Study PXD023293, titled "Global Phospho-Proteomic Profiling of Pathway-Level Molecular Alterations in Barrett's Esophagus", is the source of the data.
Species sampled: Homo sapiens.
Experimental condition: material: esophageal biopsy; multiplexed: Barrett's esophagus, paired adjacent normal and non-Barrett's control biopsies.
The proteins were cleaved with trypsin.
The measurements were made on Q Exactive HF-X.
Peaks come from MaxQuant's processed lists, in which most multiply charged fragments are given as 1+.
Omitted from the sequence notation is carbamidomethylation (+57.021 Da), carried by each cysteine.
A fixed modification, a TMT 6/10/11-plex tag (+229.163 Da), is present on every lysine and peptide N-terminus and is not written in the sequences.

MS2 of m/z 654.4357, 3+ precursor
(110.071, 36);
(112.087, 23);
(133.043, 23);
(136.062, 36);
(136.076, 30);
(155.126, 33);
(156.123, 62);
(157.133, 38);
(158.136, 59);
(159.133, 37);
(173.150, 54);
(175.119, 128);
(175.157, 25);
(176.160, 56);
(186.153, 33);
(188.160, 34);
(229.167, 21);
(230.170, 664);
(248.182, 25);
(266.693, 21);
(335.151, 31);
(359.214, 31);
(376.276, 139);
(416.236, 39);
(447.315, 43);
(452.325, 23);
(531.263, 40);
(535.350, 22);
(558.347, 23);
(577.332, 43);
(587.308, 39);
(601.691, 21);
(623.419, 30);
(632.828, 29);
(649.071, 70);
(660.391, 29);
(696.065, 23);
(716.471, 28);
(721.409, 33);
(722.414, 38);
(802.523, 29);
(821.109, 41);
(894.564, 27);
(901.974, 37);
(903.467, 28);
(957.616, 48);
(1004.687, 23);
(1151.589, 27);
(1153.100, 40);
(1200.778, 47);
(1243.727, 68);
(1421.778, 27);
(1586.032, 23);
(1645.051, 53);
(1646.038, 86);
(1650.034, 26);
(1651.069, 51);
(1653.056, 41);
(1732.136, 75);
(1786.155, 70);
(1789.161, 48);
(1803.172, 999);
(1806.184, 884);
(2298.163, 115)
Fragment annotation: 230.17 is whole tag; 359.21 is b1; 376.28 is y1; 452.33 is y4++; 558.35 is b6++; 623.42 is y7++; 716.47 is b2; 957.62 is b4; 1004.69 is y5; 1586.03 is b8
Sequence: EKIQTGLKK
Certainty: fairly high
Modifications: only the fixed ones; Molecular formula: C78[13C]16H165N17[15N]4O22; Calculated mass: 1960.2856 Da; Bond coverage: 6 of 8; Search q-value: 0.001; Measured neutral mass: 1960.285 Da